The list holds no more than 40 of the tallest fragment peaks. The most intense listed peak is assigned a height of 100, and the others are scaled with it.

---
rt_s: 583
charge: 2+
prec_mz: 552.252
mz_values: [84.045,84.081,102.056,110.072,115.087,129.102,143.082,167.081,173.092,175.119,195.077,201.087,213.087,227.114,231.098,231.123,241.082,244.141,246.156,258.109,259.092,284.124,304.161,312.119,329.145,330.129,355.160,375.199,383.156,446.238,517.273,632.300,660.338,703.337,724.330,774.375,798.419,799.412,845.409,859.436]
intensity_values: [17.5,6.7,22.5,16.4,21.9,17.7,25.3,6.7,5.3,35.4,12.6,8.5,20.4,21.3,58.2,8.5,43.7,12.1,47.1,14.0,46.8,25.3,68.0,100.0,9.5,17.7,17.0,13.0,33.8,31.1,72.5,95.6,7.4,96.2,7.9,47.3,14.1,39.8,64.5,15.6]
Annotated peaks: y(1) +R = 175.12 | y(2) +A = 246.16 | y(3) +E = 375.20 | y(4) +A = 446.24 | y(5) +A = 517.27 | y(6) +D = 632.30 | y(7) +A = 703.34 | y(8) +A = 774.38 | y(9) +A = 845.41 | b(2) +EE = 259.09 | b(3) +A = 330.13 | b(2)-H2O = 241.08 | b(3)-H2O = 312.12 | b(4)-H2O = 383.16 | a(1) = 102.06 | a(2) = 231.10 | internal AA-CO = 115.09 | internal AA = 143.08 | internal EA-CO = 173.09 | internal EA = 201.09 | internal AAD = 258.11 | internal AAAD = 329.15 | E-H2O immonium = 84.05
Proposed sequence: EEAAADAAEAR [almost certain]
Mods: none
Elemental formula: C43H70N14O20
Bond coverage: 9 of 10
Protein's organism: Myxococcus xanthus
Precursor neutral mass: 1102.489 Da
Stretches of unproven order: none

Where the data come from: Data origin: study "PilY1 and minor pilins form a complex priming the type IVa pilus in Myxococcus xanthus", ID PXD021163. Species: Myxococcus xanthus DK 1622. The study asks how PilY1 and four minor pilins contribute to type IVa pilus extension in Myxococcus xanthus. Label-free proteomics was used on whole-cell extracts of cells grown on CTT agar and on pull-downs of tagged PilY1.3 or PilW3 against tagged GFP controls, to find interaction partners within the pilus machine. Digestion of the proteins employed trypsin. Instrument: Q Exactive.